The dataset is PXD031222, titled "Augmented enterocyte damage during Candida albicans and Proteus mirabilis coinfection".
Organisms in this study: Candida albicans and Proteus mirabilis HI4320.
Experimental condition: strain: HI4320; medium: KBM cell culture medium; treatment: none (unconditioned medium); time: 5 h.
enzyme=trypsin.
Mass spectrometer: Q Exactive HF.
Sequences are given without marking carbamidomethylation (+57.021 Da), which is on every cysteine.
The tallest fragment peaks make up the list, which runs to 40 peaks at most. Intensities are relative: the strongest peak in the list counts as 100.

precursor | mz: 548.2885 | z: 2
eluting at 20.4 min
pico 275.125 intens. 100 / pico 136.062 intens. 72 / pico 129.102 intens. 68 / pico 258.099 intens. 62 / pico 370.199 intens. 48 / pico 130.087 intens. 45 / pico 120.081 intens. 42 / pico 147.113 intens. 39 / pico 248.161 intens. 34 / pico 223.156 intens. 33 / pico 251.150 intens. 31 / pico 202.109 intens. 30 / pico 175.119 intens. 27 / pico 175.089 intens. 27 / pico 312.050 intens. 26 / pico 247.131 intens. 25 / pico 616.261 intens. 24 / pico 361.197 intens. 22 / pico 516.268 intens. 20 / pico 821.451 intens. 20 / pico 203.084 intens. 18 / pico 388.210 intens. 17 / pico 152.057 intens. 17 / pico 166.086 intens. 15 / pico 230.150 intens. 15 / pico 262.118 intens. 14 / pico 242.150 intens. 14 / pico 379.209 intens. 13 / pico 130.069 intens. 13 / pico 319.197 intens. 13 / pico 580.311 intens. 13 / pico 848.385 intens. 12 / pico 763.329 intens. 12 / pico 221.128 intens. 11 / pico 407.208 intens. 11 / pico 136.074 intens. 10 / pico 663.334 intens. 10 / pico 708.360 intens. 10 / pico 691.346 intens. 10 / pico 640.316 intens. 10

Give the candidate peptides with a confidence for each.
* HHLQFNATK (very high, 99%)

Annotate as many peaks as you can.
120.08  F immonium
129.10  y1-H2O
130.09  y1-NH3
147.11  y1
223.16  internal HL-CO
230.15  y2-H2O
242.15  internal LQ
247.13  a2
248.16  y2
251.15  internal HL
262.12  internal FN
275.13  b2
319.20  y3
370.20  b3-H2O
379.21  internal HLQ
388.21  b3
516.27  b4
580.31  y5
663.33  b5
691.35  y6-NH3
708.36  y6
821.45  y7

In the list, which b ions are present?
b2, b3, b4 and b5.